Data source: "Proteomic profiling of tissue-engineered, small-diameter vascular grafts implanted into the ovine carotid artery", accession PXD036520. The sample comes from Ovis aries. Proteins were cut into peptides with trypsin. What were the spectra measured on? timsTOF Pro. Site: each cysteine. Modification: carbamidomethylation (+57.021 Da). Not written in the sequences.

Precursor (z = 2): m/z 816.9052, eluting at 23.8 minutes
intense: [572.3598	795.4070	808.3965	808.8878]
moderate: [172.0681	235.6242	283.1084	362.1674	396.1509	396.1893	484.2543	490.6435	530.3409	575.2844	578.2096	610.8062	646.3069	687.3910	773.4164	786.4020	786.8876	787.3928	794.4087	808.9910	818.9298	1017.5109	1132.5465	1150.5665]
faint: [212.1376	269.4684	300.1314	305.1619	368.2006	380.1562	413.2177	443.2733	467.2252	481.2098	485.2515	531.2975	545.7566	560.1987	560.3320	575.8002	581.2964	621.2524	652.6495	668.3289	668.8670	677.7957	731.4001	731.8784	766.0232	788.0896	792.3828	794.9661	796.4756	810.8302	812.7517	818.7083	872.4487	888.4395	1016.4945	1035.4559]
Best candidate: [Carbamyl]-QQLAPYSDDLRQR 90%
Modifications: carbamylation on the N-terminus | Formula: C68H109N23O24 | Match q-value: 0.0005 | Order not shown by the fragments: Q1-Q2, Y6-D8, L10-R13
Matched peaks: y4 (572.36); p-NH3++ (808.40); b4 (484.25); y9++ (575.28); y10++ (610.81); y9-NH3 (1132.55); internal-PYSDD (578.21); b3-NH3 (396.19); b2-NH3 (283.11); y5 (687.39); b3 (413.22); b2 (300.13); b5 (581.30); b4-NH3 (467.23)